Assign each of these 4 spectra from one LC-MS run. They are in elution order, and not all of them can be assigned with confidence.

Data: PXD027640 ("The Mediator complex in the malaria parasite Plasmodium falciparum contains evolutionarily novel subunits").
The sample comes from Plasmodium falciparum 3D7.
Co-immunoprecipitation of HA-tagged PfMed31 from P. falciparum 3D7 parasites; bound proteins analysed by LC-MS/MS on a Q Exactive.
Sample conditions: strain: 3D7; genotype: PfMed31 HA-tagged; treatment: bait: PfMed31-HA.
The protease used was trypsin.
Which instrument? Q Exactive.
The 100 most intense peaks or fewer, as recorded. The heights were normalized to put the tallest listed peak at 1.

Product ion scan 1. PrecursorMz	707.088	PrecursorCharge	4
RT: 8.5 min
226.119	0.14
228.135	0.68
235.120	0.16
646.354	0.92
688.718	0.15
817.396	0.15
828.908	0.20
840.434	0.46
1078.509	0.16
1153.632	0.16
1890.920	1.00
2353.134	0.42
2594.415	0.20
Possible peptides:
* GVAMNPVEHPHGGGNHQH(+15.99)IGHPSTVSR, less likely, 15%
* GVAMNPVEHPHGGGNH(+15.99)QHIGHPSTVSR, less likely, 15%
The fragments leave the site open.
Peak labels under the best match: y18 = 1890.920 | y6 = 646.354 | b3 = 228.135 | y8 = 840.434 | y22 = 2353.134 | y16++ = 828.908 | int HP = 235.120

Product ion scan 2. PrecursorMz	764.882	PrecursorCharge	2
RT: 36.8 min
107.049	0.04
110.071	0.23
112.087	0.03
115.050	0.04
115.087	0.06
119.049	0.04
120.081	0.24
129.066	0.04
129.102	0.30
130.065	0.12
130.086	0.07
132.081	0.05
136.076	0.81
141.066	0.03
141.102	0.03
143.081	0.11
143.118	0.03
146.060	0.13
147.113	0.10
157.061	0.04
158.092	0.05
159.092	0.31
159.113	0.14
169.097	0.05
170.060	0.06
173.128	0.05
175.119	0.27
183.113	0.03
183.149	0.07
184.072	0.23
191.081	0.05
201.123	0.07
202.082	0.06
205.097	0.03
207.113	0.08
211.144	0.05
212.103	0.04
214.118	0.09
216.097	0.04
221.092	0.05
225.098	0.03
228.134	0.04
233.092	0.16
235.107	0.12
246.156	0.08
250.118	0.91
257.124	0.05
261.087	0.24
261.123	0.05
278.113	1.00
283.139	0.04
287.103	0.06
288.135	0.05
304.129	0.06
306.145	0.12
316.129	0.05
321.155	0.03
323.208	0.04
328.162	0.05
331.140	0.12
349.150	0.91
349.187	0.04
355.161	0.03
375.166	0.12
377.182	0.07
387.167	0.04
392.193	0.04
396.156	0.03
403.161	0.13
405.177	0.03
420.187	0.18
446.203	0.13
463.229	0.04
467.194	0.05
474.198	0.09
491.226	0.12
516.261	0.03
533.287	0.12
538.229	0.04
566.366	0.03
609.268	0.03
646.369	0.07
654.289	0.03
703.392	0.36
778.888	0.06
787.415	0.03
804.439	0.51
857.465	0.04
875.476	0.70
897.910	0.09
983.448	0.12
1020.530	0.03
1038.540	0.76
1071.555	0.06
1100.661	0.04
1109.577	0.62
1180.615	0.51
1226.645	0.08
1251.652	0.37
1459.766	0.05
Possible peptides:
* NYAAAYATGLLC(+71.04)AR, more likely than not, 75%
Peak labels: b2 = 278.113 | a2 = 250.118 | b3 = 349.150 | imm Y = 136.076 | y9 = 1038.540 | y8 = 875.476 | y11 = 1180.615 | y7 = 804.439 | y12 = 1251.652 | y6 = 703.392 | y1 = 175.119 | b2-NH3 = 261.087 | b4 = 420.187 | b4-NH3 = 403.161 | b3-H2O = 331.140 | int YA = 235.107 | int YAA = 306.145 | b5 = 491.226 | y4 = 533.287 | int AA = 143.081 | b5-NH3 = 474.198 | int AAA = 214.118 | y2 = 246.156 | int YA-CO = 207.113 | y5 = 646.369 | int YAAA = 377.182 | int AA-CO = 115.087 | y1-NH3 = 158.092 | a4 = 392.193 | a5 = 463.229 | y8-H2O = 857.465 | b6 = 654.289 | y9-H2O = 1020.530 | a3 = 321.155 | imm R-NH3 = 112.087 | y7-NH3 = 787.415 | y4-NH3 = 516.261

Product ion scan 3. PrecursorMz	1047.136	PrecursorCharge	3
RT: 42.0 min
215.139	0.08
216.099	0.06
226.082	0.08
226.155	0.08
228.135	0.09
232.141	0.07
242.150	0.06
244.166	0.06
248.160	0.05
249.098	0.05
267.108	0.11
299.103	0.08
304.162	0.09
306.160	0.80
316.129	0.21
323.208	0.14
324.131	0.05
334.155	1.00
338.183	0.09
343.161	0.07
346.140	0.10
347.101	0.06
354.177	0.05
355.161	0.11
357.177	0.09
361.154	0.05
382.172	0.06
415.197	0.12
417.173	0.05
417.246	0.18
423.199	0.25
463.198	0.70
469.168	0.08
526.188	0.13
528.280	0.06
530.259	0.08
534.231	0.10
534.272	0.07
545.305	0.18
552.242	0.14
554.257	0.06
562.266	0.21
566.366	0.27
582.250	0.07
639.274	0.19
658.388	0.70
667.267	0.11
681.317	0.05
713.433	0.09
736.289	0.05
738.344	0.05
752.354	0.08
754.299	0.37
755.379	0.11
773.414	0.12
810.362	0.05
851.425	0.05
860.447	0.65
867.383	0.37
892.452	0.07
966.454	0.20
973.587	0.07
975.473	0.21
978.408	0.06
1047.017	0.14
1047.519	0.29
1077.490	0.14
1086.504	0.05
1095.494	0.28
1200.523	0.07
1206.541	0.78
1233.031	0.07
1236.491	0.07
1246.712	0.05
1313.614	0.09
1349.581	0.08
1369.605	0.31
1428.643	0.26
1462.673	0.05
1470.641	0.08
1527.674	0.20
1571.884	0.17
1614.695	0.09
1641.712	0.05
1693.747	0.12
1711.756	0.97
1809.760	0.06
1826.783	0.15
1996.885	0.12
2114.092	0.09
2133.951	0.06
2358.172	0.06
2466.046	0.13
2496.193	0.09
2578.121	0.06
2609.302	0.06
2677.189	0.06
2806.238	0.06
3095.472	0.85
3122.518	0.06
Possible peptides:
* FWEVISDEHGIDPSGTYC(+71.04)GDSDLQLER, more likely than not, 65%
Peak labels: b2 = 334.155 | y15 = 1711.756 | a2 = 306.160 | y10 = 1206.541 | y5 = 658.388 | b3 = 463.198 | y7 = 860.447 | y11 = 1369.605 | b12 = 1428.643 | int HGID = 423.199 | y8 = 975.473 | int WE = 316.129 | b4 = 562.266 | y13 = 1527.674 | y3 = 417.246 | y4 = 545.305 | y16 = 1826.783 | y6 = 773.414 | y18 = 1996.885 | int WEV = 415.197 | y15-H2O = 1693.747 | int EH = 267.108 | y2 = 304.162 | b11 = 1313.614 | y14 = 1614.695 | int DLQ = 357.177 | y12 = 1470.641 | int SDEH = 469.168 | a4 = 534.272 | b10 = 1200.523 | y22++ = 1233.031 | int PSGT = 343.161 | y23 = 2578.121 | y24 = 2677.189 | y19 = 2133.951 | y4-NH3 = 528.280 | y25 = 2806.238 | y16-NH3 = 1809.760 | int C(+71.04)GD = 347.101 | int LQ = 242.150 | int EHG = 324.131 | int EH-H2O = 249.098

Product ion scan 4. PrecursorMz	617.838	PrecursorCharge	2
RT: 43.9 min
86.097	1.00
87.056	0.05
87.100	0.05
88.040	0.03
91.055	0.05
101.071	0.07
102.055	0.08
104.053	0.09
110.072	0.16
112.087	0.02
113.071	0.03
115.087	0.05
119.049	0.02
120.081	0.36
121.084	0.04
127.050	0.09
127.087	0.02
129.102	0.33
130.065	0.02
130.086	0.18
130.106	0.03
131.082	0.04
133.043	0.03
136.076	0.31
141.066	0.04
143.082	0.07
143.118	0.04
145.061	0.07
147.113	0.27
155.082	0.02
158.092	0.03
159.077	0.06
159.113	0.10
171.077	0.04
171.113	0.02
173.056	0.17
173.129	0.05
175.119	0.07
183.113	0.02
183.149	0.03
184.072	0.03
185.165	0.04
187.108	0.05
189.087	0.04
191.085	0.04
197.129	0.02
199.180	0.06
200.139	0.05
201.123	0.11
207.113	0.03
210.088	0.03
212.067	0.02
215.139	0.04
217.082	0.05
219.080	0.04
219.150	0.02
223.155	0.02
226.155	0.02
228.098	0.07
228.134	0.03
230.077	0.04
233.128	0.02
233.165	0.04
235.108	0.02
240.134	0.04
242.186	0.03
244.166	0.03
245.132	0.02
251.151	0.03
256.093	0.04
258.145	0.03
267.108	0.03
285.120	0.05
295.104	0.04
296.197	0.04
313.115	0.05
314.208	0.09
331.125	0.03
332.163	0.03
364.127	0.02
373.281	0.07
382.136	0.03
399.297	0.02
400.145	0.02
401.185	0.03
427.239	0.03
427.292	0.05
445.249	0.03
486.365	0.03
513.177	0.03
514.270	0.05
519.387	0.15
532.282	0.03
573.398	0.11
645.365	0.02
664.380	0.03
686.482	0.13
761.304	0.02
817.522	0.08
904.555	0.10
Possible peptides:
* GN(+0.98)GTSMISLIIK, almost certain, 99%
Theoretical neutral mass: 1233.6639 Da
From protein: Eukaryotic peptide chain release factor subunit 1 (PF3D7_0212300, O96203)
Peak labels: imm L/I = 86.097 | y1-H2O = 129.102 | y1 = 147.113 | y1-NH3 = 130.086 | b2 = 173.056 | y6 = 686.482 | y5 = 573.398 | y8 = 904.555 | int ISL = 314.208 | imm M = 104.053 | y7 = 817.522 | a2 = 145.061 | y3 = 373.281 | imm L/I iso1 = 87.100 | int ISLI = 427.292 | b4-H2O = 313.115 | b3 = 230.077 | int ISL-H2O = 296.197 | b4 = 331.125 | int MISL = 445.249 | y4 = 486.365 | int SMI = 332.163 | y2-H2O = 242.186 | y1-H2O iso1 = 130.106 | b5-H2O = 400.145 | b3-H2O = 212.067